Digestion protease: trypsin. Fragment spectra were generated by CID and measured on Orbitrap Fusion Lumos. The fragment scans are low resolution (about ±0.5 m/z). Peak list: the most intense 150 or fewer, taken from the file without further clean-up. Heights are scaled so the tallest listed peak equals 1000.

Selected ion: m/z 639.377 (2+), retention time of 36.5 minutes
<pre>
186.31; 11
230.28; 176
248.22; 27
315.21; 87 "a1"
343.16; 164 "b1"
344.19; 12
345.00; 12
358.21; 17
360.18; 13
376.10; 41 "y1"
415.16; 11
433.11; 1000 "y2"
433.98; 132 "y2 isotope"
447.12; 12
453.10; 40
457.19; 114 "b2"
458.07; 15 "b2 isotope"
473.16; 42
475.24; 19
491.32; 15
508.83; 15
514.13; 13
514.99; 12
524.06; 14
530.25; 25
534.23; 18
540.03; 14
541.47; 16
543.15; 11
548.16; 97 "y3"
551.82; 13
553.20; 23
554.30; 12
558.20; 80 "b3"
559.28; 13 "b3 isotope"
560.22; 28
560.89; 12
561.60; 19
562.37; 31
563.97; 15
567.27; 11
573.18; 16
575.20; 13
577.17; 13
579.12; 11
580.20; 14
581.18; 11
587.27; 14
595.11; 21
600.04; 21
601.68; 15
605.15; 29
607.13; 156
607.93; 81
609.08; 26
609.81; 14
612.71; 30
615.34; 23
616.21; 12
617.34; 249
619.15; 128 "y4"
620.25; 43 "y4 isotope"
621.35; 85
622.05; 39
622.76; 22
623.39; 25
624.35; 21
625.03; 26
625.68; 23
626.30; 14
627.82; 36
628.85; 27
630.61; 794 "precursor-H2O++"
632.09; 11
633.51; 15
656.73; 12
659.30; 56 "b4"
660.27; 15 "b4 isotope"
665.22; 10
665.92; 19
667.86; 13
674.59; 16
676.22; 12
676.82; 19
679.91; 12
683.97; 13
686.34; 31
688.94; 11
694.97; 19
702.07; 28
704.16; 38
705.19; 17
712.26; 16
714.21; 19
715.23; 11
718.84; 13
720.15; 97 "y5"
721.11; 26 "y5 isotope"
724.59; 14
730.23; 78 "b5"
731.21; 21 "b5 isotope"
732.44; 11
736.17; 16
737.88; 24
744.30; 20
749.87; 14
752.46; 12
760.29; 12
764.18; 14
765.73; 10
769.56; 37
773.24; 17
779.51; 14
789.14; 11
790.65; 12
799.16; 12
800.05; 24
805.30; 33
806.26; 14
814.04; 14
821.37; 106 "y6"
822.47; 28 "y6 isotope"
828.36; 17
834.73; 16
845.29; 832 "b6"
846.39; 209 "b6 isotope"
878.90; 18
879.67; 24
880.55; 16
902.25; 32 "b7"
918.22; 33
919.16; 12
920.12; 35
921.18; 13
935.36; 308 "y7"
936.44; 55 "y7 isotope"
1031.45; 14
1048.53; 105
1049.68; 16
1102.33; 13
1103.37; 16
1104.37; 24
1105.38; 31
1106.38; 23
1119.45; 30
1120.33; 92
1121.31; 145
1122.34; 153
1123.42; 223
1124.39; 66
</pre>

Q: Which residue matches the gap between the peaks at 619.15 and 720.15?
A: Taking the difference yields 101.00, in agreement with threonine (T), residue mass 101.05.

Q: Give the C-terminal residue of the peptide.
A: That is lysine (K).

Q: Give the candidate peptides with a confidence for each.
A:
- (+229.16)-INTTADGK(+229.16) (99%)

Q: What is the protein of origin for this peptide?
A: Tyrosine-protein kinase ABL2 (ABL2, P42684), residues 222 to 229.

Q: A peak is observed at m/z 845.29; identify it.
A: For m/z 845.29, the assignment is b6: the first 6 residues (INTTAD), charge 1+.